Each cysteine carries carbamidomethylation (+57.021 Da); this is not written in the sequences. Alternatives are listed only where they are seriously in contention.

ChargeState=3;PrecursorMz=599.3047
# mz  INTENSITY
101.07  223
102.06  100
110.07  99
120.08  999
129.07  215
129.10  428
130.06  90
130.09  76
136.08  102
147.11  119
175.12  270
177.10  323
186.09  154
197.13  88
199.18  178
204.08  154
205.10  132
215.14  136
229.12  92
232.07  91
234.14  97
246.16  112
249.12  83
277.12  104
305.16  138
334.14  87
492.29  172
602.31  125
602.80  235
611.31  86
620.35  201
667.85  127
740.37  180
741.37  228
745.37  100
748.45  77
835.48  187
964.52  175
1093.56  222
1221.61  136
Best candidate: AGGFEIQEESKQFVAR
Confidence in the match: 99%
Explained intensity: 65%
Species: Homo sapiens
Precursor neutral mass: 1794.892 Da
Peak annotations: 175.12 is y1+, 246.16 is y2+, 492.29 is y4+, 620.35 is y5+, 748.45 is y6+, 835.48 is y7+, 964.52 is y8+, 1093.56 is y9+, 1221.61 is y10+, 611.31 is y10++, 667.85 is y11++, 129.07 is b2+, 186.09 is b3+, 602.31 is y10-H2O++, 602.80 is y10-NH3++, 101.07 is a2+, 177.10 is internal-GF-CO, 205.10 is internal-GF, 249.12 is internal-FE-CO, 277.12 is internal-FE, 334.14 is internal-GFE, 102.06 is immonium E, 120.08 is immonium F

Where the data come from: Organism(s): Homo sapiens. The sample: material: peripheral blood mononuclear cells; treatment: inflammatory stimulation; extract: nuclear proteins; method: Q Exactive LC-MS/MS. The proteins had been digested by trypsin. Fragmentation by HCD.